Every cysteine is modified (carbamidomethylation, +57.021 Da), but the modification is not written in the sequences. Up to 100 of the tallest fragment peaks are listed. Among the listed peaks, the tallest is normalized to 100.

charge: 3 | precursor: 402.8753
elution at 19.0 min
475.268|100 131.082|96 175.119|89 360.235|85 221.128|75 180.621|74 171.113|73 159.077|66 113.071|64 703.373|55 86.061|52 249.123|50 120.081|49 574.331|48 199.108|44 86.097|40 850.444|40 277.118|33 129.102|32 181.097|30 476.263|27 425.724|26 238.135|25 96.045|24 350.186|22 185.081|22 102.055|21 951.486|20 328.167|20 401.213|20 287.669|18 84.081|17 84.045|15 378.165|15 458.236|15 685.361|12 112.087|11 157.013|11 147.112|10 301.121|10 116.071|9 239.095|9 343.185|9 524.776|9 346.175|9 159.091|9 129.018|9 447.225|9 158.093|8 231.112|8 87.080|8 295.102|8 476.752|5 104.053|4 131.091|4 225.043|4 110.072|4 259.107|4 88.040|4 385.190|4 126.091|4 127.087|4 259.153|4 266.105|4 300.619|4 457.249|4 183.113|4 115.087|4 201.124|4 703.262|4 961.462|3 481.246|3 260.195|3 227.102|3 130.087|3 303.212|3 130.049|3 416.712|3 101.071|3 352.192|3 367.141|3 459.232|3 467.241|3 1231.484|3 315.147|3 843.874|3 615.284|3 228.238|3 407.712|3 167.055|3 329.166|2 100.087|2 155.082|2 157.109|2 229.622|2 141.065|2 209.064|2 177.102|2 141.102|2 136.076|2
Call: GTPTFEVN[Deamidated]GKR (99%)
Modified residues: deamidation on N8
Chemical formula: C52H83N15O18
Monoisotopic mass: 1205.6041 Da
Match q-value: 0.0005
Source protein: Thiol:disulfide interchange protein dsbA (CCNA_00379, A0A0H3C562)
Position in protein: 171-181
Neutral mass: 1205.604 Da
Fragment annotation: 84.045 (immonium E-H2O), 84.081 (immonium K-NH3), 102.055 (immonium E), 112.087 (immonium R-NH3), 120.081 (immonium F), 131.082 (a2), 141.065 (b2-H2O), 157.109 (y1-H2O), 158.093 (y1-NH3), 159.077 (b2), 171.113 (TP-CO internal), 175.119 (y1), 180.621 (y3^2), 181.097 (TP-H2O internal), 199.108 (TP internal), 221.128 (TF-CO internal), 229.622 (y4-NH3^2), 231.112 (TF-H2O internal), 238.135 (y4^2), 249.123 (TF internal), 259.107 (FE-H2O internal), 277.118 (FE internal), 287.669 (y5^2), 303.212 (y2), 328.167 (PTF-H2O internal), 343.185 (y6-H2O^2), 346.175 (PTF internal), 350.186 (y9^3), 352.192 (y6^2), 360.235 (y3), 378.165 (TFE internal), 425.724 (y7^2), 447.225 (TPTF internal), 457.249 (y4-H2O), 458.236 (y4-NH3), 467.241 (y8-H2O^2), 475.268 (y4), 524.776 (y9^2), 574.331 (y5), 615.284 (b6-H2O), 685.361 (y6-H2O), 703.373 (y6), 850.444 (y7), 951.486 (y8)

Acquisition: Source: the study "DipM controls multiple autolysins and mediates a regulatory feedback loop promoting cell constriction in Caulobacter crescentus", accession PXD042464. Species sampled: Caulobacter vibrioides. Recorded for this sample: strain: NA1000 derivative; material: cells; extract: anti-FLAG co-immunoprecipitation after formaldehyde crosslinking. Proteolysis: trypsin. The peptide ions were fragmented by HCD; the mass spectrometer was Q Exactive Plus.